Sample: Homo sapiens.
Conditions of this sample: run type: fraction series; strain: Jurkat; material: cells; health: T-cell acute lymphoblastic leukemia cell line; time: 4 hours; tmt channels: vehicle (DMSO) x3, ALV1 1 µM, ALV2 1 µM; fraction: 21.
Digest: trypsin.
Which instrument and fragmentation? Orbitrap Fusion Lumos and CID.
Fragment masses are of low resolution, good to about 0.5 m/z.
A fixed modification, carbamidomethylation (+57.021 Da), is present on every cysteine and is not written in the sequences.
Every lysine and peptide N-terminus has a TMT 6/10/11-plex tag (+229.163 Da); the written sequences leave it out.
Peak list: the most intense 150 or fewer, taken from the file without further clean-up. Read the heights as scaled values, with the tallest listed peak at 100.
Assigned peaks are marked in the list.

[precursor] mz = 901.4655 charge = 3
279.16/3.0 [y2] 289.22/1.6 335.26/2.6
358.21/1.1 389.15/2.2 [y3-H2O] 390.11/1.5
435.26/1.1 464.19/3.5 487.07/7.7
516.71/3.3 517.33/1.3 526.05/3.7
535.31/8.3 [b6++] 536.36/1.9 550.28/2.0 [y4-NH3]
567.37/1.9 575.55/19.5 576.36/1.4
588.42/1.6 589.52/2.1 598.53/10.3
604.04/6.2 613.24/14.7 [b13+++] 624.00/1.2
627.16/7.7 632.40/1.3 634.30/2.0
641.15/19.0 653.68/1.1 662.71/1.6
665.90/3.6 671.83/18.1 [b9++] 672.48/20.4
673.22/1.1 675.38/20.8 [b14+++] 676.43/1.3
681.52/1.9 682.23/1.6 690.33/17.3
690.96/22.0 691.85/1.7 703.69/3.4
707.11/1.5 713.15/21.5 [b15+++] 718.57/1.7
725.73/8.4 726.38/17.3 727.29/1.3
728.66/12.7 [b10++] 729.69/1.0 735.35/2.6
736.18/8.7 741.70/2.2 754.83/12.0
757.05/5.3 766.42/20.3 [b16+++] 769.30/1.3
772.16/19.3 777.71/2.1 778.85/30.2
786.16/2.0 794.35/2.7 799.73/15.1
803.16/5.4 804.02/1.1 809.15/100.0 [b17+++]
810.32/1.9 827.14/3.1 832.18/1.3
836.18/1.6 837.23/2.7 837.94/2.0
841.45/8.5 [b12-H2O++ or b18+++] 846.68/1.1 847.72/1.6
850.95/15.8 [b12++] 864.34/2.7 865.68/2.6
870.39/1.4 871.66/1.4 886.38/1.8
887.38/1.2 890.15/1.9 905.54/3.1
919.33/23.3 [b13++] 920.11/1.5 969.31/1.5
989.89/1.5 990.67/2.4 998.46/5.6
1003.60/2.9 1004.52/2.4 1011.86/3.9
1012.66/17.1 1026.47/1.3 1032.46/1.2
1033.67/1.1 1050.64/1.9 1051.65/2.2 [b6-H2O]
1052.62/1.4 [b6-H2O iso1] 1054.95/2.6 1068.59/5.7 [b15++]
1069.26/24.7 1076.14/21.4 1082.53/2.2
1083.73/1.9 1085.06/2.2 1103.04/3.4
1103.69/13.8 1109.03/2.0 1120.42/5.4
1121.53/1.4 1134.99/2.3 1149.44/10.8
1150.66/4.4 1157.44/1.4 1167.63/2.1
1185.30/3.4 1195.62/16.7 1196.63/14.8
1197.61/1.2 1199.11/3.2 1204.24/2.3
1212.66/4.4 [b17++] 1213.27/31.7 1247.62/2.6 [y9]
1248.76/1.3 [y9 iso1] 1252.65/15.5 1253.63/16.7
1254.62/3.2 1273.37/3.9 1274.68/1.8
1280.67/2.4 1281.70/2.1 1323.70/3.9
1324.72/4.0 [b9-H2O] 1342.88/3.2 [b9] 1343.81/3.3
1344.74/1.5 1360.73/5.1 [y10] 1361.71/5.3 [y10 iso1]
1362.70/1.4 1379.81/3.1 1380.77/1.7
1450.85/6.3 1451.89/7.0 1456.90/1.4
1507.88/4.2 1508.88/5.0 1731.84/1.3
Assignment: QEGAKPTGDLPFHWICQPY (0.99)
PTMs: only the fixed ones; Share of listed intensity explained: 32%; Backbone bonds with an ion: 9 of 18; Protein match: tRNA-dihydrouridine(16/17) synthase [NAD(P)(+)]-like (DUS1L, Q6P1R4); Location: 319-337; Precursor neutral mass: 2701.375 Da; Cleavage: one end was not made by the enzyme; Order not fixed by the main ion series: Q1-P6, T7-D9, P11-F12, P18-Y19